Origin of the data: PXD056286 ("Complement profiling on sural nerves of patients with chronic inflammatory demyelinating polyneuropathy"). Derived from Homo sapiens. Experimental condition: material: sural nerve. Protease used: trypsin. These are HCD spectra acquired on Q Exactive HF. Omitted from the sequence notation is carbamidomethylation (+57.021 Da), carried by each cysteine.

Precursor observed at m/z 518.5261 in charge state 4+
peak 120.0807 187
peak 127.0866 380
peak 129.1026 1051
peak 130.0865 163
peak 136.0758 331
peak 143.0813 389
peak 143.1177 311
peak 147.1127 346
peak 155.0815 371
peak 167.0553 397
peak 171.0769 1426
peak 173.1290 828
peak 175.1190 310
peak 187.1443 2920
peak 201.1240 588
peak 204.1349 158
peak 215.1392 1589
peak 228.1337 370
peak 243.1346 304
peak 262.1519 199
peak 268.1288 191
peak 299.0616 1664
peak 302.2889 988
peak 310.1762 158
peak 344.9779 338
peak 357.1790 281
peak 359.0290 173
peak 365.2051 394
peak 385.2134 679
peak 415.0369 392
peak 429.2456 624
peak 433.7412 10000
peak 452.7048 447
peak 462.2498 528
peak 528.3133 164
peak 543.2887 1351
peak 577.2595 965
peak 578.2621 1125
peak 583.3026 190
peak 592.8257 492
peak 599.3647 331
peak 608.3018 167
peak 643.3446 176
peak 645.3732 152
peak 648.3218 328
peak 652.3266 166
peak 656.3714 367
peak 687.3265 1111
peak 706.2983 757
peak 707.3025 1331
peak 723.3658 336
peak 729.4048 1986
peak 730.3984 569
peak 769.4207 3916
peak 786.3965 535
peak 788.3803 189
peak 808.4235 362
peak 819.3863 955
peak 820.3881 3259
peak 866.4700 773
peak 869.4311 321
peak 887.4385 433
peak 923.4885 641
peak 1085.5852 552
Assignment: VGGKESEVTVGGLEPGHKYK - probable
Modifications: none
Molecular formula: C91H147N25O30
Calculated monoisotopic mass: 2070.0746 Da
Precursor mass error: +0.3 ppm
Intensity explained: 19%
Bond coverage: 7 of 19
Observed mass: 2070.075 Da
Fragment annotation: a2 = 129.1026, y1-NH3 = 130.0865, Imm-Y = 136.0758, y1 = 147.1127, y2 = 310.1762, y6++ = 365.2051, y13+++ = 462.2498, y10++ = 543.2887, y11++ = 592.8257, y12++ = 643.3446, b7 = 687.3265, y6 = 729.4048, b8 = 786.3965, b17-H2O++ = 808.4235, b9-H2O = 869.4311, b9 = 887.4385, y10 = 1085.5852